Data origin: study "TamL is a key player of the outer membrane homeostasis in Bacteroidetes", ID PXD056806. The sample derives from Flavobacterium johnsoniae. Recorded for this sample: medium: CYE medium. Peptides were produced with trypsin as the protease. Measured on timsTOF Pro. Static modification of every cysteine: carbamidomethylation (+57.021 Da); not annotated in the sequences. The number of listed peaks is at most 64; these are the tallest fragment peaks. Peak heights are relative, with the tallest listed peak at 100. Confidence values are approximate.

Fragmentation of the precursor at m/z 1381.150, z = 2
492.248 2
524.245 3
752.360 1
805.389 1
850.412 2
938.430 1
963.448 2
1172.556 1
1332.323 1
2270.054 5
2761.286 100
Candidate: GLSYAPYADLIWMETSNPDLDYAR
How sure: 60%
Identified fragments:
492.248 2 b5
524.245 3 y4
752.360 1 b7
805.389 1 b8-H2O
850.412 2 ?
938.430 1 b9
963.448 2 y8
1172.556 1 ?
1332.323 1 ?
2270.054 5 y19
2761.286 100 prec